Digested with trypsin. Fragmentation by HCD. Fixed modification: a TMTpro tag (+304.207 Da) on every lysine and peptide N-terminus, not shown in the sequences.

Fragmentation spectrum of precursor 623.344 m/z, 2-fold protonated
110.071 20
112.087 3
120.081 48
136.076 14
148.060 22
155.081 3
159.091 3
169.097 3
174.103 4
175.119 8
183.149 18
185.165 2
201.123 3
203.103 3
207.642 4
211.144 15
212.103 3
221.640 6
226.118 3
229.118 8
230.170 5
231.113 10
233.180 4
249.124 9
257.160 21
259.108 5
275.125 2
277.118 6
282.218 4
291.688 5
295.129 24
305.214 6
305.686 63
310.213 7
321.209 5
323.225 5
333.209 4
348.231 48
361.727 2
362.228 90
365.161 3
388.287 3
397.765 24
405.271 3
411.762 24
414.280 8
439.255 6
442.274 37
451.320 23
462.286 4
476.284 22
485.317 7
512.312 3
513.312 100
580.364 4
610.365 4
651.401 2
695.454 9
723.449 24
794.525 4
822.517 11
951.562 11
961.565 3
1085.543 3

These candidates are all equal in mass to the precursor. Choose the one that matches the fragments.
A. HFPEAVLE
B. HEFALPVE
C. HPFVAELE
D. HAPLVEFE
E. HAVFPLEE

D
b and y ions with a match: 2 for A, 2 for B, 2 for C, 11 for D and 3 for E.

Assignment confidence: 0.99
Assigned peaks:
110.071,immonium H
120.081,immonium F
148.060,y1
169.097,int AP
183.149,int PL-CO
201.123,int VE-CO
211.144,int PL
229.118,int VE
277.118,y2-H2O
295.129,y2
305.214,whole tag
310.213,int PLV
362.228,b4^2
411.762,b5^2
414.280,a1
439.255,int PLVE
442.274,b1
476.284,b6^2
485.317,a2
513.312,b2
610.365,b3
695.454,a4
723.449,b4
794.525,a5
822.517,b5
951.562,b6